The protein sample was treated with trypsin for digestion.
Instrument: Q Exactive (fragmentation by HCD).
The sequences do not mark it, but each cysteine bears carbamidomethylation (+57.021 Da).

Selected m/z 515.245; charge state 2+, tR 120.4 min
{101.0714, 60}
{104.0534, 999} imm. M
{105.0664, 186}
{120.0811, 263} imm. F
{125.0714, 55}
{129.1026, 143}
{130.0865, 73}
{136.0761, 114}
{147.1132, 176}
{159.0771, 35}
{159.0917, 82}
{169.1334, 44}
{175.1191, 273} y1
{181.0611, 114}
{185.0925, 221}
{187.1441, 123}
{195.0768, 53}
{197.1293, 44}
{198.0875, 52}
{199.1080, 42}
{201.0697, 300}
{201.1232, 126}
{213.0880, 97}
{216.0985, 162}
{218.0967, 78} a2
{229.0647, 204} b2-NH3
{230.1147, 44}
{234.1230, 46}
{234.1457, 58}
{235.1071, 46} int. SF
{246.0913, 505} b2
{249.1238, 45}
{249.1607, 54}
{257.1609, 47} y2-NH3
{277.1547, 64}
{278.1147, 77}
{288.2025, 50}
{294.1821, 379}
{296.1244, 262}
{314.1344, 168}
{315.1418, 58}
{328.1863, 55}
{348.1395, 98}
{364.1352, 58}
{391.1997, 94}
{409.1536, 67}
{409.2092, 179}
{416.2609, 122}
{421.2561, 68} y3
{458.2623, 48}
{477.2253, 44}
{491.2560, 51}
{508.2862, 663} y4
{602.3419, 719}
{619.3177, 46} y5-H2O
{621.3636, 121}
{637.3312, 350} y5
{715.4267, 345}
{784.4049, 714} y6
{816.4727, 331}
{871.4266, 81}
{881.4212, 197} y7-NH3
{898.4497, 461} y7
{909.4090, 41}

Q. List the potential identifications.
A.
* MNFESFVR | 99%

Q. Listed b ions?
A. b2.